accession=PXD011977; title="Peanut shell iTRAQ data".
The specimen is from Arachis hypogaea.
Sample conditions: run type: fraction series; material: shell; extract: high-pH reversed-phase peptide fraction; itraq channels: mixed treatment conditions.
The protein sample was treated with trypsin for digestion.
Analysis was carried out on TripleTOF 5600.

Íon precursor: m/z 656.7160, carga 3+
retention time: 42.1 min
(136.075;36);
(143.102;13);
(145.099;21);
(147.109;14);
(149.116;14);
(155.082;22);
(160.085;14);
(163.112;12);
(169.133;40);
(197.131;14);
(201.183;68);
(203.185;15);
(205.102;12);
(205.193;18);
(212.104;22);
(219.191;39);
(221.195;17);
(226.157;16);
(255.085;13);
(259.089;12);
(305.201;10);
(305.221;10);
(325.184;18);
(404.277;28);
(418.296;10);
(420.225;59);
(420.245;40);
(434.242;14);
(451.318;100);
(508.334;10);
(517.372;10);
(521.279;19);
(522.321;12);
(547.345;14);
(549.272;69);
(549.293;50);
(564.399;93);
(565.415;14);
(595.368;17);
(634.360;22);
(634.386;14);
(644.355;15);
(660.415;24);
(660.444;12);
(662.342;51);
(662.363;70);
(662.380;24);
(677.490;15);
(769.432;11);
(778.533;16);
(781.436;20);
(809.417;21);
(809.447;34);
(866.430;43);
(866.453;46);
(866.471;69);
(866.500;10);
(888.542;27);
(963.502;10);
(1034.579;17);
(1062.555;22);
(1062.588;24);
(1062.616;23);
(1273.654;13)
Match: [+304.2054]-DEIFGPVQTILK[+304.2054]
Assignment confidence: 99%
Modified residues: an iTRAQ 8-plex tag on the N-terminus and an iTRAQ 8-plex tag on K12; Molecular formula: C77[13C]14H150N20[15N]2O25; Theoretical neutral mass: 1967.1553 Da; Error: -14.8 ppm; Matched intensity: 37%; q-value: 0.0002; Protein's organism: Arachis hypogaea
Annotation:
451.318	y1
564.399	y2
662.363	b3
549.272	b2
866.453	b5
420.245	b1
809.447	b4
1062.588	b7
634.360	a3
781.436	a4
521.279	a2
1034.579	a7
778.533	y4
677.490	y3
644.355	b3-18
1273.654	b9-18
963.502	b6